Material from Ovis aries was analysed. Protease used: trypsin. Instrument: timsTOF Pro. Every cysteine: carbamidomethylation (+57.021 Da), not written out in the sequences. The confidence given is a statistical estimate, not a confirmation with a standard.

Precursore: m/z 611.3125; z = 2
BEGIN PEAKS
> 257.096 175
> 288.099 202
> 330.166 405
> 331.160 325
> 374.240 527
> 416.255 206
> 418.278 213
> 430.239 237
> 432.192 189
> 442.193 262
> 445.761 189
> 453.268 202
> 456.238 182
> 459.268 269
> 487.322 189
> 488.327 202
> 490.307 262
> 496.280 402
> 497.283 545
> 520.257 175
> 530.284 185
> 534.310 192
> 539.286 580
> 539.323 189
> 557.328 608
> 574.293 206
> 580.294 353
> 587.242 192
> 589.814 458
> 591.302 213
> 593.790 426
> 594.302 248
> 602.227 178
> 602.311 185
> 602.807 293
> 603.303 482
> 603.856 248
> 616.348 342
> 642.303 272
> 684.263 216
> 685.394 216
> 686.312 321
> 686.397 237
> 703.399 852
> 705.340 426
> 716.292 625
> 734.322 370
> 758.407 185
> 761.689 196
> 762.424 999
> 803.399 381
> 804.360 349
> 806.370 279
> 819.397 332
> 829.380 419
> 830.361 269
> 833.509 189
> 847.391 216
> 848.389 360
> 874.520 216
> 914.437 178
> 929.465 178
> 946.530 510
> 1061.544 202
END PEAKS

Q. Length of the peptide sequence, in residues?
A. 10 residues in total.

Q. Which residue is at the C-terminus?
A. Lysine, K.

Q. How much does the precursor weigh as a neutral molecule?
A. 1220.610 Da, i.e. (m/z − 1.00728) × 2.

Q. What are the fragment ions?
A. 703.399 (y6), 539.286 (y9^2), 374.240 (y3), 946.530 (y8), 330.166 (int SEL), 848.389 (b7), 331.160 (int DKS), 602.807 (precursor-NH3^2), 830.361 (b7-H2O), 685.394 (y6-H2O), 416.255 (y7^2), 487.322 (y4), 530.284 (y9-H2O^2), 602.311 (precursor-H2O^2)

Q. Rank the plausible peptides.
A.
#1 [Carbamyl]-TMDKSELVQK	85%
#2 something else	15%

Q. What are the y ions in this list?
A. y3, y4, y6, y7, y8 and y9.

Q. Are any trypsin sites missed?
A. 1, namely after K4.

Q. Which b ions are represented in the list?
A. b7.